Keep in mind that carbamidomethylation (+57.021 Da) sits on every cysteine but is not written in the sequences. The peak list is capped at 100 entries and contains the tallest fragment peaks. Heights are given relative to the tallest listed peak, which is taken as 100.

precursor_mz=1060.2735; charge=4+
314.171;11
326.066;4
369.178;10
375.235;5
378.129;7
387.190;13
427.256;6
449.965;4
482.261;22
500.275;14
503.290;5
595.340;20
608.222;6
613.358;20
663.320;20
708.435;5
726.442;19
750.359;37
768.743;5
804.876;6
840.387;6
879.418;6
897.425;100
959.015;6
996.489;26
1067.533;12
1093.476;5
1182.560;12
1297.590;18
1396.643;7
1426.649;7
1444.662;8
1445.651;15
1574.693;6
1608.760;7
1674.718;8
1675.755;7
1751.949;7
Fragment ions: int. AEL = 314.171; b4-H2O = 369.178; y3 = 375.235; int. FDD = 378.129; b4 = 387.190; int. AELL = 427.256; b5-H2O = 482.261; b5 = 500.275; y4 = 503.290; b6-H2O = 595.340; b6 = 613.358; y5 = 663.320; b7-H2O = 708.435; b7 = 726.442; y6 = 750.359; y7-H2O = 879.418; y7 = 897.425; y8 = 996.489; y9 = 1067.533; y10 = 1182.560; y11 = 1297.590; y12-H2O = 1426.649; y12 = 1444.662; y14 = 1674.718
Call: SVAELLIIEAPTEFVEHLEDQTVTEFDDAVFSCQLSR - 0.90
Molecular formula: C187H289N45O65S
Calculated monoisotopic mass: 4237.0413 Da
Error: +5.6 ppm
Explained intensity: 82%
Cleavages seen: 15 of 36
Observed mass: 4237.065 Da

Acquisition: Sample: Sus scrofa domesticus. Conditions of this sample: material: decellularized heart extracellular matrix hydrogel. The proteins underwent trypsin digestion. Mass spectrometer Q Exactive HF, fragmentation HCD.